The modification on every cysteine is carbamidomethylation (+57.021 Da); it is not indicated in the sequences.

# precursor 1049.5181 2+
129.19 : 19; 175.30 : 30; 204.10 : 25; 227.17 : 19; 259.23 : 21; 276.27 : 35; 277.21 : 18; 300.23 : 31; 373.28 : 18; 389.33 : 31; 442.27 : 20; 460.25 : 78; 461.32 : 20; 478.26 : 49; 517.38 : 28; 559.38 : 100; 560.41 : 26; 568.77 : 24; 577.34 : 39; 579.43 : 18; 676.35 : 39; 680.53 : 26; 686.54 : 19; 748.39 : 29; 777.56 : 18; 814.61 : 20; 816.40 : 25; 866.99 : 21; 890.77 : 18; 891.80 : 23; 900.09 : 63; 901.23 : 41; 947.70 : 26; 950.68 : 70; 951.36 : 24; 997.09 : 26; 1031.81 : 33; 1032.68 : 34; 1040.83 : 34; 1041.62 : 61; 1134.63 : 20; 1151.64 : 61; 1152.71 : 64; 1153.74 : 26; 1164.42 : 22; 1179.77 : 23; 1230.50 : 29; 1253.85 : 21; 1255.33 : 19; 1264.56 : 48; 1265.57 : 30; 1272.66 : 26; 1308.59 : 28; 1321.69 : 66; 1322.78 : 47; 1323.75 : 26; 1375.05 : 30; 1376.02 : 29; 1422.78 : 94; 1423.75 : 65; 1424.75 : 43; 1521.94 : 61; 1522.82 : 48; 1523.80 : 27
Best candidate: [Acetyl]-FSNSVVTGLNNNEYQITR
Probability correct: 85%
Chemical formula: C90H140N26O32; Theoretical neutral mass: 2097.0127 Da; Mass error: +4.3 ppm; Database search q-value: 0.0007; Species: Arabidopsis thaliana; Measured neutral mass: 2097.022 Da; Stretches of unproven order: F1-S2, N3-S4, N10-E13
Annotated peaks: 175.30 y1 +R | 276.27 y2 +T | 389.33 y3 +I | 517.38 y4 +Q | 680.53 y5 +Y | 1151.64 y9 | 1264.56 y10 +L | 1321.69 y11 +G | 1422.78 y12 +T | 1521.94 y13 +V | 277.21 b2 +[Acetyl]-FS | 478.26 b4 +NS | 577.34 b5 +V | 676.35 b6 +V | 777.56 b7 +T | 947.70 b9 +GL | 1134.63 y9-NH3 | 373.28 b3-H2O | 460.25 b4-H2O | 559.38 b5-H2O | 816.40 b8-H2O | 1272.66 b12-NH3 | 259.23 y2-NH3 or b2-H2O | 1040.83 precursor-H2O++ | 560.41 b5-H2O isotope | 1265.57 y10 isotope | 1322.78 y11 isotope | 1423.75 y12 isotope | 1522.82 y13 isotope

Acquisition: Source organism: Arabidopsis thaliana. Recorded for this sample: material: seedlings; time: 10 days old. The peptides result from digestion with trypsin. The spectra were recorded on Orbitrap Fusion. Fragments were measured at unit resolution, so match them within 0.5 m/z.